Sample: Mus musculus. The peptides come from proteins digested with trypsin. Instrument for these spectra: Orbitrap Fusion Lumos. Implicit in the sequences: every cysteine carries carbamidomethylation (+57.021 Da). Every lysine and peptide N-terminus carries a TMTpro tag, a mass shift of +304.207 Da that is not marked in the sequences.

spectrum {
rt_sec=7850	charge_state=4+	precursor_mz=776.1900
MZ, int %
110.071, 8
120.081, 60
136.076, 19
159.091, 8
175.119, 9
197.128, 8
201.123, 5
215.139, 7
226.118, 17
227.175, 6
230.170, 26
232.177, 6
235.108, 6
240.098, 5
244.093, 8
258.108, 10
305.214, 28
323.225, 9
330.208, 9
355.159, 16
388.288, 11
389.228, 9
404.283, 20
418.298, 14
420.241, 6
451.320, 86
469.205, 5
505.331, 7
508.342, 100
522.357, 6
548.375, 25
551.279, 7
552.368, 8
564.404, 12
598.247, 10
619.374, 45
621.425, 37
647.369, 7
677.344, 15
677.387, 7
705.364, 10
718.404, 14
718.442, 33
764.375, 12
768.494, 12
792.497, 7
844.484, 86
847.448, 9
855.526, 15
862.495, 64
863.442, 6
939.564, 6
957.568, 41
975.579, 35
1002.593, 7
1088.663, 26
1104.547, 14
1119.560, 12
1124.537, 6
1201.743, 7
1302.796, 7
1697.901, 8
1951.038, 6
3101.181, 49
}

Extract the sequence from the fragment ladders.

Precursor (4+) at m/z 776.1900: neutral mass 3100.731 Da.

Reading from the C-terminal end, the y series starts at water plus a proton (19.018):
y1 451.320: +432.302 = K(+304.21)
y2 508.342: +57.022 = G
y3 621.425: +113.083 = L/I
y4 768.494: +147.069 = F
y5 855.526: +87.032 = S
y6 1002.593: +147.067 = F
From the final y ion to the whole peptide (MH+): 2099.15 = a gap of unknown composition

b series, N-terminal residue first, counted from a proton (1.007):
b1 404.283: +403.276 = V with the terminal +304.21
b2 505.331: +101.048 = T
b3 619.374: +114.043 = N
b4 718.442: +99.068 = V
b6 862.495: +144.053 = a gap (could be G + S, in either order)
b7 975.579: +113.084 = L/I
b8 1088.663: +113.084 = L/I
b9 1201.743: +113.080 = L/I
b10 1302.796: +101.053 = T

The complement of y 1002.593 lies 797.36 from b 1302.796: a gap of unknown composition

From these steps alone: VTNV[144.053]LLLT[797.36]FSFLGK. Read L as L or I.

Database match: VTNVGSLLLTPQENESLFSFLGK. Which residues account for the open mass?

The gap of 144.053 is GS, calculated 144.053.
The gap of 797.36 is PQENESL, calculated 797.356.
Peptide mass: 3100.731 Da (calculated).

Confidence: 99%
Assigned peaks: [(120.081, "immonium F"), (197.128, "int. LT-H2O"), (201.123, "int. SL"), (215.139, "int. LT"), (226.118, "int. PQ"), (227.175, "int. LL"), (235.108, "int. FS"), (240.098, "int. QE-H2O"), (244.093, "int. EN"), (258.108, "int. QE"), (305.214, "intact tag"), (355.159, "int. PQE"), (404.283, "b1"), (451.320, "y1"), (469.205, "int. PQEN"), (505.331, "b2"), (508.342, "y2"), (598.247, "int. PQENE"), (619.374, "b3"), (621.425, "y3"), (718.442, "b4"), (768.494, "y4"), (844.484, "b6-H2O"), (855.526, "y5"), (862.495, "b6"), (957.568, "b7-H2O"), (975.579, "b7"), (1002.593, "y6"), (1088.663, "b8"), (1201.743, "b9"), (1302.796, "b10")]